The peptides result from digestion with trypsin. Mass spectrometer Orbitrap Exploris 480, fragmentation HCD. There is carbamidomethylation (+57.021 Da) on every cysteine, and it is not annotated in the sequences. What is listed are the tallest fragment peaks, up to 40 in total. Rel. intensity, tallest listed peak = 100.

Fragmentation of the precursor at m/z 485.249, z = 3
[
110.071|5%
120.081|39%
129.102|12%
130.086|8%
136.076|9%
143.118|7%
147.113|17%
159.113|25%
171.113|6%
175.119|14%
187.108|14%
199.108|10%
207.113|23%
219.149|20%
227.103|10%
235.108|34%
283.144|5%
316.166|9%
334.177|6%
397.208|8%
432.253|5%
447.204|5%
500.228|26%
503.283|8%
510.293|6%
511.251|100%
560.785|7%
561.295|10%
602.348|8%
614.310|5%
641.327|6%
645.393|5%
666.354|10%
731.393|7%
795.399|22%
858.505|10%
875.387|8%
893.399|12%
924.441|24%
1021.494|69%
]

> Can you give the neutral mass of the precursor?
M = (m/z − 1.00728) × 3 = 1452.725 Da.

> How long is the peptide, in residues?
Its length is 12 residues.

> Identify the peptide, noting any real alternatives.
VSFVPEEYRAEK, near certain, 99%

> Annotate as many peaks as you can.
y1: 147.113
y5: 666.354
y6: 795.399
y7: 924.441
y8: 1021.494
y8^2: 511.251
y9^2: 560.785
b2: 187.108
b3: 334.177
y1-18: 129.102
y1-17: 130.086
b3-18: 316.166
b6-18: 641.327
a2: 159.113
internal-PE-28: 199.108
internal-SF-28: 207.113
internal-PE: 227.103
internal-SF: 235.108
imm. F: 120.081
imm. Y: 136.076
Likely co-fragmented peptide: RPMDPQEVADGLK, 3+, precursor 485.91. Ions: b4 500.228, y5 503.283, y6 602.348, y7 731.393